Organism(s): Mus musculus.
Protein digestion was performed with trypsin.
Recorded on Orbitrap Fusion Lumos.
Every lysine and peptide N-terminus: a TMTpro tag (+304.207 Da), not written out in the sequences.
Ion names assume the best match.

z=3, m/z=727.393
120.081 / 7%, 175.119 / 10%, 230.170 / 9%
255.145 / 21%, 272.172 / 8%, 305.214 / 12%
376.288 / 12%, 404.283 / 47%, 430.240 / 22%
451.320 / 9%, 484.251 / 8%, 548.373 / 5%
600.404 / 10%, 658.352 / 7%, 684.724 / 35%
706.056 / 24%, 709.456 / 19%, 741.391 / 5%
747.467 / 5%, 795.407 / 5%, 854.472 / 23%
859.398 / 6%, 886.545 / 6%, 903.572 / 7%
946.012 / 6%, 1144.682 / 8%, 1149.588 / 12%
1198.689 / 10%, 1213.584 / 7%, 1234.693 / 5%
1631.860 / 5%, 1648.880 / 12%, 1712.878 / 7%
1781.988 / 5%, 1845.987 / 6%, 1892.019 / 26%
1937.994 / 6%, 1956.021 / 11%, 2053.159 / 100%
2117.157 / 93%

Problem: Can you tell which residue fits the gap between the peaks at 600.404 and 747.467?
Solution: Between the peaks lies a gap of 147.063, matching phenylalanine (F), for which the residue mass is 147.068.

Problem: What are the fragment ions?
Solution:
120.081 → immonium F
175.119 → y1
255.145 → y2-NH3
272.172 → y2
305.214 → cleaved tag
376.288 → a1
404.283 → b1
430.240 → y4
600.404 → b3
658.352 → y6
706.056 → parent-CH4SO(3+)
741.391 → y7-CH4SO
747.467 → b4
854.472 → y8-CH4SO
886.545 → b5-NH3
903.572 → b5
1198.689 → b8-CH4SO
1213.584 → y11-CH4SO
1712.878 → y15-CH4SO

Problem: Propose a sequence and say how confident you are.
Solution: VPVFRPM[Oxidation]DLM[Oxidation]VEASPR (prob. 0.90)

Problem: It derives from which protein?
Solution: Serine/threonine-protein phosphatase 2A 55 kDa regulatory subunit B alpha isoform (Ppp2r2a, Q6P1F6), residues 154 to 169.

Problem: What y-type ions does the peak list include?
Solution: y1, y2, y4 and y6.